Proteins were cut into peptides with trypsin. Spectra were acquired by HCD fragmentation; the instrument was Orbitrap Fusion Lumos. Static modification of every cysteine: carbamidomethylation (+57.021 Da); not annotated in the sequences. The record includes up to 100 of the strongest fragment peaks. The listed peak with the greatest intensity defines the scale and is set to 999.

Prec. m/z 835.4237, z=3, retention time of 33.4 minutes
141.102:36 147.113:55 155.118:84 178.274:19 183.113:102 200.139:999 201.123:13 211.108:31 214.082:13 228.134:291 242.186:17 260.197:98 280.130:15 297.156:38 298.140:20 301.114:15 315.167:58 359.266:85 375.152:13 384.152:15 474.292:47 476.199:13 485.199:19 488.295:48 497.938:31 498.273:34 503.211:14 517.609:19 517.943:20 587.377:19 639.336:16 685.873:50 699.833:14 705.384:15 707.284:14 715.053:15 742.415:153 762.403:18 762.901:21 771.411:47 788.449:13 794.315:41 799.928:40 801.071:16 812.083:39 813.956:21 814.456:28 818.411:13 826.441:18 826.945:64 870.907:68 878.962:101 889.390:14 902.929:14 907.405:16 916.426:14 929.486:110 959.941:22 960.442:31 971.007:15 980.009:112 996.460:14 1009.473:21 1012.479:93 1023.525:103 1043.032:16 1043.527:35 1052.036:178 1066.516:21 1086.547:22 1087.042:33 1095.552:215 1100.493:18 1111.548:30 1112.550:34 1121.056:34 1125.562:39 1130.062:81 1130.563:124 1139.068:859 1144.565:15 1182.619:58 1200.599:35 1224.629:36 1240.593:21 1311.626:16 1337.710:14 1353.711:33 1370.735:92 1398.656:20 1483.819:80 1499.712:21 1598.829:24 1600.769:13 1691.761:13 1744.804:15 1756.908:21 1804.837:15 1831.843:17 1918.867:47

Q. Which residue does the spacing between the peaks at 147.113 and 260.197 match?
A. Subtraction gives 113.084, which matches the residue mass of leucine or isoleucine (L/I) (113.084).

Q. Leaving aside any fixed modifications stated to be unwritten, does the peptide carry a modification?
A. No, there is none to report.

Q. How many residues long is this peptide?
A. Length: 24 residues.

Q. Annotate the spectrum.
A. y1+ (147.11), int IS-H2O (183.11), a2+ (200.14), int IS (201.12), b2-NH3+ (211.11), b2+ (228.13), y2-H2O+ (242.19), y2+ (260.20), b3-H2O+ (297.16), b3-NH3+ (298.14), b3+ (315.17), y3+ (359.27), int TSAD (375.15), y4+ (474.29), y5+ (587.38), y12++ (685.87), y13++ (742.42), y7+ (788.45), y14++ (799.93), y15-H2O++ (826.44), y16++ (878.96), b10-NH3+ (889.39), y17++ (929.49), y18-H2O++ (971.01), y18++ (980.01), y19++ (1023.53), y20-H2O++ (1043.03), y20-NH3++ (1043.53), y20++ (1052.04), y21-H2O++ (1086.55), y21-NH3++ (1087.04), y21++ (1095.55), y22-H2O++ (1130.06), y22-NH3++ (1130.56), y22++ (1139.07), y12-NH3+ (1353.71), y12+ (1370.74), y13+ (1483.82), y16+ (1756.91)

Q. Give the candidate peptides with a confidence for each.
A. NISSGSTTSADLPNRTNSNLDVLK (confidence 0.99)

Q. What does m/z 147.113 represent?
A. The peak at m/z 147.113 is the ion y1+, which here means the last residue (K), charge 1+.